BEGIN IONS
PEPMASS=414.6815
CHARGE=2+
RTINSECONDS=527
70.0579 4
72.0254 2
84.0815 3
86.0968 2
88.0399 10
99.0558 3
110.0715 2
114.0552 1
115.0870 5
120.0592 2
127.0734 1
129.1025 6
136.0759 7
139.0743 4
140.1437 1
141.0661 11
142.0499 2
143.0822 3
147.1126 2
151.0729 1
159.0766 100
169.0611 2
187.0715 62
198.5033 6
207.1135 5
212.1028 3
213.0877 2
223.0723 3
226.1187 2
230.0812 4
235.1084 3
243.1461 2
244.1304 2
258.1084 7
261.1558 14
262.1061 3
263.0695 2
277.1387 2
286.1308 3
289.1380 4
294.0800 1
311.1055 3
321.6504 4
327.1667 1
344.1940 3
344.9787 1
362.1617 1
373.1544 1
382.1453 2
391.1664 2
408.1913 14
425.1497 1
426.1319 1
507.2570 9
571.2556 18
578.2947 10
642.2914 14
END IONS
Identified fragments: y1+ +K at 147.1126 | y2+ +N at 261.1558 | y3+ +M[+15.9949] at 408.1913 | y4+ +Y at 571.2556 | y4++ at 286.1308 | y5+ +A at 642.2914 | y5++ at 321.6504 | b2+ +DA at 187.0715 | b3+ +A at 258.1084 | y1-H2O+ at 129.1025 | y2-H2O+ at 243.1461 | y2-NH3+ at 244.1304 | y3-CH4SO+ at 344.1940 | y3-NH3+ at 391.1664 | y4-CH4SO+ at 507.2570 | y5-CH4SO+ at 578.2947 | b2-H2O+ at 169.0611 | a1+ at 88.0399 | a2+ at 159.0766 | int AA-CO at 115.0870 | int AA at 143.0822 | int AY-CO at 207.1135 | int AY at 235.1084 | int YM[+15.9949] at 311.1055 | int AYM[+15.9949] at 382.1453 | int YM[+15.9949]N at 425.1497 | imm. K-NH3 at 84.0815 | imm. Y at 136.0759
Likeliest peptide: DAAYM[+15.9949]NK - very strong, 99%
PTMs: oxidation on M5
Chemical formula: C34H53N9O13S
Intensity explained: 81%
Cleavages seen: 5 of 6
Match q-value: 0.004
Precursor neutral mass: 827.348 Da

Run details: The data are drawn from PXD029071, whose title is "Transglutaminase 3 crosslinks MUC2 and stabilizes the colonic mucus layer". Sample organism: Mus musculus. Experimental condition: material: colonic mucus, MUC2 gel band; genotype: Tgm3 knockout. Digestion was done with trypsin. Spectra from Q Exactive HF.